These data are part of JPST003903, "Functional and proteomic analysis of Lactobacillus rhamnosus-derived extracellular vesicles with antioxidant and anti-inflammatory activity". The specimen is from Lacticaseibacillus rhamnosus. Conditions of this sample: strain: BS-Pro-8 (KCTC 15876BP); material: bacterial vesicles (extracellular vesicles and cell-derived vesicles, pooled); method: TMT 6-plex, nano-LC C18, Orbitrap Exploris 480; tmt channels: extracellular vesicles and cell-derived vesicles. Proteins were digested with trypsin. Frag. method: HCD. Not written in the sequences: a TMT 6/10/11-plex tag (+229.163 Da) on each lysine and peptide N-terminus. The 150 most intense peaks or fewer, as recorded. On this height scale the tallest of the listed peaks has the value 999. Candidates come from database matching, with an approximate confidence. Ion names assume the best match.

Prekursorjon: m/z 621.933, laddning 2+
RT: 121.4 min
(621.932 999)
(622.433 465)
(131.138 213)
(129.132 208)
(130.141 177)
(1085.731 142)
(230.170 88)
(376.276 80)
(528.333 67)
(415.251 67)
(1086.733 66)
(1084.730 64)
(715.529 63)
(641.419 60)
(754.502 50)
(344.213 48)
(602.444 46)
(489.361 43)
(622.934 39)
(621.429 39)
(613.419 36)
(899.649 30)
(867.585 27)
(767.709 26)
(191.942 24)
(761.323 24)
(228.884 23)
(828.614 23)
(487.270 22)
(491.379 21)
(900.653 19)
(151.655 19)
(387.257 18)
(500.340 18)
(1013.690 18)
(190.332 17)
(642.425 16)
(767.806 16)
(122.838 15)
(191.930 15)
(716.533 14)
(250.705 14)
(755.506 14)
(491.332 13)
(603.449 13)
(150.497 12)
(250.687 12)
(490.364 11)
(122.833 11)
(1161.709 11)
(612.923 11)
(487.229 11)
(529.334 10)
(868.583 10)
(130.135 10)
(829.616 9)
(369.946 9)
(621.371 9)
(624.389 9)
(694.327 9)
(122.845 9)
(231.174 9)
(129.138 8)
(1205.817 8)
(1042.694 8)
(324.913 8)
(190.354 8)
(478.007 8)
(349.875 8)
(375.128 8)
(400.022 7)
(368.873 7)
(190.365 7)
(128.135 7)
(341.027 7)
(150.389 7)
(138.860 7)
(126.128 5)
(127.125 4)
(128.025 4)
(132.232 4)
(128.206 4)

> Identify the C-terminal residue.
That is lysine (K).

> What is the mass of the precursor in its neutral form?
It is 1241.851 Da, since (m/z − 1.00728) × 2 gives that value.

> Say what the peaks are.
* 376.276 = y1
* 489.361 = y2
* 602.444 = y3
* 715.529 = y4
* 828.614 = y5
* 899.649 = y6
* 344.213 = b1
* 415.251 = b2
* 528.333 = b3
* 641.419 = b4
* 754.502 = b5
* 867.585 = b6
* 624.389 = b4-NH3
* 387.257 = a2
* 500.340 = a3
* 612.923 = precursor-H2O++
* 613.419 = precursor-NH3++
* 621.932 = precursor++
* 230.170 = cleaved tag
* 126.128 = reporter ion
* 127.125 = reporter ion
* 128.135 = reporter ion
* 129.132 = reporter ion
* 129.138 = reporter ion
* 130.135 = reporter ion
* 130.141 = reporter ion
* 131.138 = reporter ion
* 231.174 = cleaved tag iso1
* 490.364 = y2 iso1
* 529.334 = b3 iso1
* 603.449 = y3 iso1
* 622.433 = precursor++ iso1
* 622.934 = precursor++ iso2
* 642.425 = b4 iso1
* 716.533 = y4 iso1
* 755.506 = b5 iso1
* 829.616 = y5 iso1
* 868.583 = b6 iso1
* 900.653 = y6 iso1

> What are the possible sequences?
NAILLLK (prob. 99%)

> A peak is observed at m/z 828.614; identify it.
m/z 828.614 represents y5, namely the last 5 residues (ILLLK), charge 1+.

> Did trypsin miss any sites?
None.

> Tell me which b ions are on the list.
b1, b2, b3, b4, b5 and b6.

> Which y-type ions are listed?
y1, y2, y3, y4, y5 and y6.